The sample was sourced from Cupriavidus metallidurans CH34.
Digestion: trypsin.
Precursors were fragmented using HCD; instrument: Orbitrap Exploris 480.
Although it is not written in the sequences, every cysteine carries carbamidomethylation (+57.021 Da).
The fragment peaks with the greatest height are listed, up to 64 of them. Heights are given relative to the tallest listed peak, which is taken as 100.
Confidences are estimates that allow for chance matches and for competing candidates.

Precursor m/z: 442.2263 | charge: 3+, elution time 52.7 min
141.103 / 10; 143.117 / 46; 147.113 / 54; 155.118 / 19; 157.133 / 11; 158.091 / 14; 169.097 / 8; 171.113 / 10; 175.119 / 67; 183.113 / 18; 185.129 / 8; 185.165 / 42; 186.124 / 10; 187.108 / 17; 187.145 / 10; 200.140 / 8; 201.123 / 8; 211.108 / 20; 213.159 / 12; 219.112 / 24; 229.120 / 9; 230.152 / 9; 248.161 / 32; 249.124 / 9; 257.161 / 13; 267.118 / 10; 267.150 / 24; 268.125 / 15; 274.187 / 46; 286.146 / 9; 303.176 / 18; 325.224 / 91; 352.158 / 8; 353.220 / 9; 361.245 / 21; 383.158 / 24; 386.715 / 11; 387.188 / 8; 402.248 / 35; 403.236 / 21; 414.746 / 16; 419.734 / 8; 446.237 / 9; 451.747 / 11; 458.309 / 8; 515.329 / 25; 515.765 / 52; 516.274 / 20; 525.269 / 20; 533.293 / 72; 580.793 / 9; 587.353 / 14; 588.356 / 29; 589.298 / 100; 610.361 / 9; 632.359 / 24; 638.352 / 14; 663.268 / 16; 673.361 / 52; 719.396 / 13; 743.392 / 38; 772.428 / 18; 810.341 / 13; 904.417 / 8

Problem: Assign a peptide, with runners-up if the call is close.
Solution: FFERDDIQVR [99%]

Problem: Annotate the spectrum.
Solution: 158.091 (y1-NH3), 175.119 (y1), 257.161 (y2-NH3), 267.150 (a2), 274.187 (y2), 402.248 (y3), 515.329 (y4), 515.765 (y8++), 580.793 (y9-NH3++), 589.298 (y9++), 810.341 (b6)

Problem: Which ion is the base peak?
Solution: That peak, m/z 589.298, is y9++: the last 9 residues (FERDDIQVR), charge 2+.

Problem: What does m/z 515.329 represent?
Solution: It is y4 at m/z 515.329: the last 4 residues (IQVR), charge 1+.